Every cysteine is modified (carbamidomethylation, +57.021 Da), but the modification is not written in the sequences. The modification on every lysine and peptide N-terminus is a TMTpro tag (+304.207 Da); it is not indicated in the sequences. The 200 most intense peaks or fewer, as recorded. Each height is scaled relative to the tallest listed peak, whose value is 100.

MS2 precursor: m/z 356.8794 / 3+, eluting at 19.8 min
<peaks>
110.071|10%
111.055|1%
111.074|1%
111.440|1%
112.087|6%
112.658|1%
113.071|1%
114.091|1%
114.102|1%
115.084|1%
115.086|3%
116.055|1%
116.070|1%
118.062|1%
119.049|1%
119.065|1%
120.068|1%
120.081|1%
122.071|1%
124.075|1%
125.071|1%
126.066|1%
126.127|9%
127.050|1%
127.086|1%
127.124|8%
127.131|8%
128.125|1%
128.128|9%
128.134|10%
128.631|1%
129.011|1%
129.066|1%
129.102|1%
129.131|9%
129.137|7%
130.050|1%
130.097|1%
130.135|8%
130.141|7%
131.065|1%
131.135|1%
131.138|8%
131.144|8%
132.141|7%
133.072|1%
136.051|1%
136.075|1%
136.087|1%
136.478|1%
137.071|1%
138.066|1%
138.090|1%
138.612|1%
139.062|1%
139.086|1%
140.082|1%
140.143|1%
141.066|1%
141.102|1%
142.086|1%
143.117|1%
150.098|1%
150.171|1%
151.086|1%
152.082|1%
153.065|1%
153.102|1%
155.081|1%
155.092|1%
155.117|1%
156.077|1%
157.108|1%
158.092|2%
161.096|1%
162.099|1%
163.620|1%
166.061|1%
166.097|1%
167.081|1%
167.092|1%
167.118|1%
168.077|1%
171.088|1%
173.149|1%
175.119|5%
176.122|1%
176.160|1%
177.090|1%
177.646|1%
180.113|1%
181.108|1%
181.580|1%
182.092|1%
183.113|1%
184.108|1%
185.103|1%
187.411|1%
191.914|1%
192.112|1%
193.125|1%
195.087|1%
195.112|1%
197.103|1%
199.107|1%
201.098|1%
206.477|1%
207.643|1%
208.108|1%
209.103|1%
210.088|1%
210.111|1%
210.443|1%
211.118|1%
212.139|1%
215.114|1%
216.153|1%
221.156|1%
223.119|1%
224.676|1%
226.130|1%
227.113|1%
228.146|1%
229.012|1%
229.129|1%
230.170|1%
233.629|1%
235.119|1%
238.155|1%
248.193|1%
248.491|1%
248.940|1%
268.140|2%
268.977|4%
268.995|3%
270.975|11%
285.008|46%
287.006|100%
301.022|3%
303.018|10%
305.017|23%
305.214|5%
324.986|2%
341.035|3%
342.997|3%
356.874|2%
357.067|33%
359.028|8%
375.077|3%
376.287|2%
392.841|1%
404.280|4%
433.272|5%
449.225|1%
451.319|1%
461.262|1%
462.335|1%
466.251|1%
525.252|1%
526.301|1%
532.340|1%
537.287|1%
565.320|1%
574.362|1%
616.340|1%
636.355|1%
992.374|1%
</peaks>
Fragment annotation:
ion	m/z
imm(H)	110.071
imm(H) M+1	111.074
imm(R-NH3)	112.087
reporter ion	126.127
reporter ion	127.124
reporter ion	127.131
reporter ion	128.125
reporter ion	128.128
reporter ion	128.134
reporter ion	129.131
reporter ion	129.137
reporter ion	130.135
reporter ion	130.141
reporter ion	131.135
reporter ion	131.138
reporter ion	131.144
reporter ion	132.141
y1-H2O	157.108
y1-NH3	158.092
y1	175.119
y1 M+1	176.122
y4^2+	233.629
whole tag	305.214
b1	433.272
y4-NH3	449.225
y4	466.251
b2	532.340
y5	537.287
y6	636.355
Rank 1: QVAHGPR
Confidence in the match: 90%
Could also be: -
Mods: only the fixed ones
Elemental formula: C40[13C]7H78N14[15N]2O12
Theoretical neutral mass: 1067.6161 Da
Intensity explained: 31%
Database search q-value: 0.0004
Precursor neutral mass: 1067.616 Da
Order taken from the database: H4-P6

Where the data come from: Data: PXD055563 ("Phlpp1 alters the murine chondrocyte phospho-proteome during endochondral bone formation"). The sample was prepared from Mus musculus. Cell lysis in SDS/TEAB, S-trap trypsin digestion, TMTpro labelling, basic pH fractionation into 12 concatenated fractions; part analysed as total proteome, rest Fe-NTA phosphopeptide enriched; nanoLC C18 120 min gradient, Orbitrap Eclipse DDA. Sample conditions: material: chondrocytes; extract: phosphopeptide enriched (Fe-NTA); fraction: 10. The digestion used trypsin.